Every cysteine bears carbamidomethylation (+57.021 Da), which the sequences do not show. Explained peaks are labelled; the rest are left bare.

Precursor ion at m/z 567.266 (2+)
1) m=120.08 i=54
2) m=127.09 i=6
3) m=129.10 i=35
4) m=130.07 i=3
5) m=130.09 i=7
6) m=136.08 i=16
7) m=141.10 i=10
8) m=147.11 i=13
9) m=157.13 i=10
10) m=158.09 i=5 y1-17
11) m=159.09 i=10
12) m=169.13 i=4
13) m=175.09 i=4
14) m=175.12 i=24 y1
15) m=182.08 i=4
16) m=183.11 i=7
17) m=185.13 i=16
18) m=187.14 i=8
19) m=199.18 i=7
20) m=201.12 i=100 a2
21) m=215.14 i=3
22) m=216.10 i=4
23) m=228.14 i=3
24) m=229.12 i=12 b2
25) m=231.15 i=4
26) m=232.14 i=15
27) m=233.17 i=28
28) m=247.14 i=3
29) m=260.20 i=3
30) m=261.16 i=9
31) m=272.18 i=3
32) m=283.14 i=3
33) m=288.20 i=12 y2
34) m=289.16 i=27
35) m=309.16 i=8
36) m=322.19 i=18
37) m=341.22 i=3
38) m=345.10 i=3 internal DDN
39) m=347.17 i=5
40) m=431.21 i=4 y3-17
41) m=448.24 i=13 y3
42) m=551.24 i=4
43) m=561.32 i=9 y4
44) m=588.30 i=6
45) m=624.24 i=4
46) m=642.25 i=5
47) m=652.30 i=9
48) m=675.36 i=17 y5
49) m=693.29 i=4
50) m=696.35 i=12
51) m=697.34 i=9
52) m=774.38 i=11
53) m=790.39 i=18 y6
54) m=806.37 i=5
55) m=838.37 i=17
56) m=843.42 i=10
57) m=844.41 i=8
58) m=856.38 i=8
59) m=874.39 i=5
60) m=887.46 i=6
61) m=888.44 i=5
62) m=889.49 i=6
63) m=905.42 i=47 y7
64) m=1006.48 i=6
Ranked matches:
1) DLDDNLCLR	confident, 99%
Modifications: only the fixed ones | Molecular formula: C45H76N14O18S | Monoisotopic mass: 1132.5183 Da | Explained intensity: 35% | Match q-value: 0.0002 | From protein: DNA repair protein RAD50 (A0A8R2LWW5) | Location: 1019-1027 | Stretches of unproven order: D1-L2

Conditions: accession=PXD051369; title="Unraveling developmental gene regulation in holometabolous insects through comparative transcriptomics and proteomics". The sample derives from Bombyx mori. Sample conditions: material: whole animal; time: egg, freshly laid (white); stage: egg. Peptides were produced with trypsin as the protease. Acquired on Orbitrap Exploris 480 with HCD.